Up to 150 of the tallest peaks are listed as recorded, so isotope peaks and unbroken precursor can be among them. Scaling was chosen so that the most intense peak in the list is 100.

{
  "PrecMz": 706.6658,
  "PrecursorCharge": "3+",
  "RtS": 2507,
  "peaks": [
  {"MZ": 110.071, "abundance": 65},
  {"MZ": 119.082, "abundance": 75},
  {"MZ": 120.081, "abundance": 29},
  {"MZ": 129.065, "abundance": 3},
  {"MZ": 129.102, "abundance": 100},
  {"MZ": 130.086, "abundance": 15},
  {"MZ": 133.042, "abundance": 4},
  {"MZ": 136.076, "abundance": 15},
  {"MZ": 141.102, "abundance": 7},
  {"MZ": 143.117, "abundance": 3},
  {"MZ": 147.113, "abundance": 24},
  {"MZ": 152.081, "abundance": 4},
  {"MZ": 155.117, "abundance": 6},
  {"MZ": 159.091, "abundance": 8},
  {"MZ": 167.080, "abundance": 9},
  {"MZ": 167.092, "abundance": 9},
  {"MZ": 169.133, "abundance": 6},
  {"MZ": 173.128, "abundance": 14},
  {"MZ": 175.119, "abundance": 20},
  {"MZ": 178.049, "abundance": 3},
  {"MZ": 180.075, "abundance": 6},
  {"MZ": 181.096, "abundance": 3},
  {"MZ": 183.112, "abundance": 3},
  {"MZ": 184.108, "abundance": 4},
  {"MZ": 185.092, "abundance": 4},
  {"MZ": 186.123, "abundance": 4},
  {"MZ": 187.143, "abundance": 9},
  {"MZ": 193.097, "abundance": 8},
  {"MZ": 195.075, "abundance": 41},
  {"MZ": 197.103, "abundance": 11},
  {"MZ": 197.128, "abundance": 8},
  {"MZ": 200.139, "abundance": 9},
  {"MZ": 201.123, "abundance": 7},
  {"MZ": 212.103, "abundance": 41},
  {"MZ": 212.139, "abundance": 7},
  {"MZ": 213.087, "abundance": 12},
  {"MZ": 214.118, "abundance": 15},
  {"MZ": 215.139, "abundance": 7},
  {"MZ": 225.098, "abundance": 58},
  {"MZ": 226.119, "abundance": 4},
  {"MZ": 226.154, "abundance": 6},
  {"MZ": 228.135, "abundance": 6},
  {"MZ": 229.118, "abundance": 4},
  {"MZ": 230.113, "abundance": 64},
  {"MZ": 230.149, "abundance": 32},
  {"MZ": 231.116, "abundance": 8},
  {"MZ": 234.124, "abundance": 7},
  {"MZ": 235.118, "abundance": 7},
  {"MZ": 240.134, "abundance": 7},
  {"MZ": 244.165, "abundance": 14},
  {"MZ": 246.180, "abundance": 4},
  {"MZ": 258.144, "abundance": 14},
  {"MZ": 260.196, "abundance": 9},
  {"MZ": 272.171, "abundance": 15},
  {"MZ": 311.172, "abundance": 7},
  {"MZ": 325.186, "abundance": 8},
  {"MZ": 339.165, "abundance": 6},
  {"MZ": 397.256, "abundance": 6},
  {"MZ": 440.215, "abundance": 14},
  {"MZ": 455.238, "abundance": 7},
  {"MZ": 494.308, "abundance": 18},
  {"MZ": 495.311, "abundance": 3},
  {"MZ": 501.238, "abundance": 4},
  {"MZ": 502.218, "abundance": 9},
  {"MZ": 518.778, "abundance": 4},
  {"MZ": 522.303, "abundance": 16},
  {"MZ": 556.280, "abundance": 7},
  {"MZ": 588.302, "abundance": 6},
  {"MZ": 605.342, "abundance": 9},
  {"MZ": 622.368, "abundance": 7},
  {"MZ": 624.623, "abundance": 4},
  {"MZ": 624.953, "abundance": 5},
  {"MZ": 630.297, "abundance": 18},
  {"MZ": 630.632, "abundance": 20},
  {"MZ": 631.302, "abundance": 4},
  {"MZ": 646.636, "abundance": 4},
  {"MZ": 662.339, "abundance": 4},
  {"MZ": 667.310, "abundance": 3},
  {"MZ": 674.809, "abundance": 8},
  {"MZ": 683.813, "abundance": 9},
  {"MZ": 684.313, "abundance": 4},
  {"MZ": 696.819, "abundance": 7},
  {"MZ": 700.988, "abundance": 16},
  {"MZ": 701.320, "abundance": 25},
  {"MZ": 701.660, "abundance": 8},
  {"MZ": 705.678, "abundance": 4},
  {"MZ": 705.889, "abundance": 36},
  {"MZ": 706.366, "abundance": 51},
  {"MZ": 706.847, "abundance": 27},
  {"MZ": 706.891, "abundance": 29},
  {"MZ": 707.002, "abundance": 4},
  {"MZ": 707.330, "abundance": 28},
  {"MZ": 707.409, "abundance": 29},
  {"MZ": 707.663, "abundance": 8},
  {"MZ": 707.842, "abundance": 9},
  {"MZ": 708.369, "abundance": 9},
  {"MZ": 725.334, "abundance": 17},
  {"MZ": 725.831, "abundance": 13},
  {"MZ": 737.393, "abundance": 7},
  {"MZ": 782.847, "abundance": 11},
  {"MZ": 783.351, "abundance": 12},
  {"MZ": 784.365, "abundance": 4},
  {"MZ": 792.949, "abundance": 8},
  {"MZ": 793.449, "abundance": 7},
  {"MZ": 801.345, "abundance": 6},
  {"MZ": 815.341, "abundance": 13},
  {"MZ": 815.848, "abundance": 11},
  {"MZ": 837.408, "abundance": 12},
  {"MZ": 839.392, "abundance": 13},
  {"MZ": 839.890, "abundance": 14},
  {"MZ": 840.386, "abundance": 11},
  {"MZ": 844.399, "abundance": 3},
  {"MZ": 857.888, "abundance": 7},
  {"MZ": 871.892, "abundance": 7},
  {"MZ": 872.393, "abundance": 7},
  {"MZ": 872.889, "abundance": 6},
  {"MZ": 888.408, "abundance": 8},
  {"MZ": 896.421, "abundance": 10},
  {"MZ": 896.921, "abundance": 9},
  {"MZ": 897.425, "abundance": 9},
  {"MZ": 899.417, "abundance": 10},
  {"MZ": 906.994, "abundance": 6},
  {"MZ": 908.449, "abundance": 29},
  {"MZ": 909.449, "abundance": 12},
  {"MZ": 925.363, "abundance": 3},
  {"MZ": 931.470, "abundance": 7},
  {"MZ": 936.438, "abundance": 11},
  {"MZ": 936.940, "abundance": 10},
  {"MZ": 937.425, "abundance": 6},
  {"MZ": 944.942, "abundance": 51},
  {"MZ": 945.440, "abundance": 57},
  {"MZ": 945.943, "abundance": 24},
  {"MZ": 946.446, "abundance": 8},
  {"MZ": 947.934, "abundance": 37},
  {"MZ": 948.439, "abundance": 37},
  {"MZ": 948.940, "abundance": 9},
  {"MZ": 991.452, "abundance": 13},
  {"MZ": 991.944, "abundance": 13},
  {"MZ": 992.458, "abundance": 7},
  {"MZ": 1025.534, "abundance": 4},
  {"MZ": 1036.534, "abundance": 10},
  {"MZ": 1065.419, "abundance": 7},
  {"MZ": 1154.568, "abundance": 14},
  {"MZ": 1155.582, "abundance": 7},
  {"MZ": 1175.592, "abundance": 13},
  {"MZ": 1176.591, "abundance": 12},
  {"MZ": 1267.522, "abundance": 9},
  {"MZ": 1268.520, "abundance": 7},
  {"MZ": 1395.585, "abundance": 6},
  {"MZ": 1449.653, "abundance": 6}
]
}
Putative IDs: {"TQPNLDNC[+57.0215]PFH[+57.0215]DQPHLK": "90%"}
Mods: carbamidomethylation on C8 and carbamidomethylation on H11; Calculated mass: 2116.9749 Da; Mass error: +0.3 ppm; Explained intensity: 42%; Bonds covered: 13 of 16; Taxon: Homo sapiens; Stretches of unproven order: T1-Q2, N7-C8, P9-F10
Identified fragments: 147.113 y1, 260.196 y2, 397.256 y3, 494.308 y4, 622.368 y5, 737.393 y6, 931.470 y7, 1175.592 y9, 588.302 y9++, 1449.653 y11, 725.334 y11++, 782.847 y12++, 839.392 y13++, 896.421 y14++, 944.942 y15++, 630.297 y15+++, 230.113 b2, 129.102 y1-H2O, 130.086 y1-NH3, 605.342 y5-NH3, 936.438 y15-NH3++, 212.103 b2-H2O, 213.087 b2-NH3, 700.988 prec-NH3+++, 325.186 internal PNL, 440.215 internal PNLD, 110.071 imm(H), 120.081 imm(F), 133.042 imm(C(cam)), 231.116 b2 isotope, 495.311 y4 isotope, 630.632 y15+++ isotope, 701.320 prec-NH3+++ isotope, 701.660 prec-NH3+++ 2nd isotope, 725.831 y11++ isotope, 783.351 y12++ isotope, 839.890 y13++ isotope, 840.386 y13++ 2nd isotope, 896.921 y14++ isotope, 897.425 y14++ 2nd isotope, 936.940 y15-NH3++ isotope, 945.440 y15++ isotope, 945.943 y15++ 2nd isotope, 946.446 y15++ 3rd isotope, 1176.591 y9 isotope

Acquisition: The sample comes from Homo sapiens. Sample conditions: strain: LN308 glioblastoma cell line; material: conditioned medium (secretome); medium: serum-free DMEM; extract: ethanol-precipitated proteins, tryptic digest. The peptides result from digestion with trypsin. Which instrument and fragmentation? Q Exactive and HCD.